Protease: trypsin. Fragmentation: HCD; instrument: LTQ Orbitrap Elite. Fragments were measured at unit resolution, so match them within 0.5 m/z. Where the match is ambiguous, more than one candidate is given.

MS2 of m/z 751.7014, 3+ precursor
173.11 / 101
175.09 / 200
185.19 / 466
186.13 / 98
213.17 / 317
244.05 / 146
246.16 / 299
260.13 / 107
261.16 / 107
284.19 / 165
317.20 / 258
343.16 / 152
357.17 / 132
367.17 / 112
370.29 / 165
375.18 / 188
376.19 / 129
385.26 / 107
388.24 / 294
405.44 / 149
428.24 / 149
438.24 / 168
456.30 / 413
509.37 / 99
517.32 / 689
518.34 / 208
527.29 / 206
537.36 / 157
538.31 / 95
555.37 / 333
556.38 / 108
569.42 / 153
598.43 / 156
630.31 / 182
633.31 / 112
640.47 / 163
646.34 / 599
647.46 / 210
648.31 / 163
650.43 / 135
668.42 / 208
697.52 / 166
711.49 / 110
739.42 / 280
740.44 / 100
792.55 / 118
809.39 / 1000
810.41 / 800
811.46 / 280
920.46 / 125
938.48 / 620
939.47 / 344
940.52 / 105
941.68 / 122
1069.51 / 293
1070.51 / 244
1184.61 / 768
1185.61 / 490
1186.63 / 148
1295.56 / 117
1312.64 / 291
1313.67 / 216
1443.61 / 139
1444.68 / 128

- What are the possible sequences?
  - VLATAVIAAMQDMEYEEAAAR | 99%

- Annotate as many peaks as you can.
  175.09: y1 | 185.19: a2 | 213.17: b2 | 246.16: y2 | 284.19: b3 | 317.20: y3 | 367.17: b4-H2O | 370.29: y4-H2O or b8++ | 385.26: b4 | 388.24: y4 | 405.44: y7++ | 438.24: b5-H2O | 456.30: b5 | 517.32: y5 | 518.34: y5 isotope | 537.36: b6-H2O | 555.37: b6 | 556.38: b6 isotope | 640.47: a7 | 646.34: y6 | 647.46: y6 isotope | 650.43: b7-H2O | 668.42: b7 | 711.49: a8 | 739.42: b8 | 740.44: b8 isotope | 792.55: b9-H2O | 809.39: y7 | 920.46: y8-H2O | 938.48: y8 | 939.47: y8 isotope | 941.68: b10 | 1069.51: y9 | 1070.51: y9 isotope | 1184.61: b12 | 1185.61: b12 isotope | 1295.56: y11-NH3 | 1312.64: y11 | 1313.67: y11 isotope | 1443.61: y12

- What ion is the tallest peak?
  Peak m/z 809.39 -> y7: the last 7 residues (YEEAAAR), charge 1+.

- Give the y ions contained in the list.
  y1, y2, y3, y4, y5, y6, y7, y8, y9, y11 and y12.

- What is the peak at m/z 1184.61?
  Peak at m/z 1184.61, assigned b12: the first 12 residues (VLATAVIAAMQD), charge 1+.

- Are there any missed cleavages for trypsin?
  Zero missed sites.